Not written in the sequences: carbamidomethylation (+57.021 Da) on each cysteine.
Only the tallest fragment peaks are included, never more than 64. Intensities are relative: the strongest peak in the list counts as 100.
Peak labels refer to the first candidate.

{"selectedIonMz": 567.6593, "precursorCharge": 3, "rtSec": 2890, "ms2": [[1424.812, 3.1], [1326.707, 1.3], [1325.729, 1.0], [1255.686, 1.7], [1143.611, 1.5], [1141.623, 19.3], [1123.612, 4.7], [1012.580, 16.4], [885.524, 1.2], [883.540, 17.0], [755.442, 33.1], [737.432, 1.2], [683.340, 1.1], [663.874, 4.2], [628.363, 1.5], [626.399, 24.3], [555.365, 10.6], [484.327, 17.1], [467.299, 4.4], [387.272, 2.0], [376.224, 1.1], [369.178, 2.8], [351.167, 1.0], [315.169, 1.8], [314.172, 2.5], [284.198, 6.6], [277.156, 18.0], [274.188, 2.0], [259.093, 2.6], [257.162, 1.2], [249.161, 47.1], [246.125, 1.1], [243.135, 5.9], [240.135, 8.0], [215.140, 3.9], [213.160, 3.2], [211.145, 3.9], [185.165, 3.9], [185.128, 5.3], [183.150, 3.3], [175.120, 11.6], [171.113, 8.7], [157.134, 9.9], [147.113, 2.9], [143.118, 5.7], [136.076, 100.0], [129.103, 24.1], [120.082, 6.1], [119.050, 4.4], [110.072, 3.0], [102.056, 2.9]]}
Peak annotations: [(175.120, "y1 +R"), (274.188, "y2 +V"), (387.272, "y3 +L"), (484.327, "y4 +P"), (555.365, "y5 +A"), (626.399, "y6 +A"), (755.442, "y7 +E"), (883.540, "y8 +K"), (1012.580, "y9 +E"), (1141.623, "y10 +E"), (1424.812, "y13 +VAI"), (277.156, "b2 +YL"), (376.224, "b3 +V"), (257.162, "y2-NH3"), (467.299, "y4-NH3"), (737.432, "y7-H2O"), (1123.612, "y10-H2O"), (249.161, "a2"), (143.118, "int(VA-CO)"), (157.134, "int(AI-CO)"), (171.113, "int(VA)"), (183.150, "int(PL-CO)"), (185.128, "int(AI)"), (185.165, "int(LV-CO)"), (211.145, "int(PL)"), (213.160, "int(LV)"), (215.140, "int(IE-CO)"), (240.135, "int(AAP)"), (243.135, "int(IE)"), (259.093, "int(EE)"), (284.198, "int(LVA)"), (314.172, "int(AIE)"), (369.178, "int(EAAP)"), (102.056, "imm(E)"), (136.076, "imm(Y)")]
Candidates, best first: {"YLVAIEEKEAAPLVR": "99%"}
Modified residues: none | Elemental formula: C78H129N19O23 | Precursor mass error: +3.1 ppm | Share of listed intensity explained: 88% | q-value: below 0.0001 | Order taken from the database: Y1-L2, A4-I5

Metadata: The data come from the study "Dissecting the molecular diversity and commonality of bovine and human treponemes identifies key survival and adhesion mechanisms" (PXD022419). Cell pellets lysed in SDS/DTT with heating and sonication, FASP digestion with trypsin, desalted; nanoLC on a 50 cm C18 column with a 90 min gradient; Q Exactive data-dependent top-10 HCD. Sample conditions: material: cell pellet. Proteins were subjected to digestion with trypsin. Instrument | Q Exactive.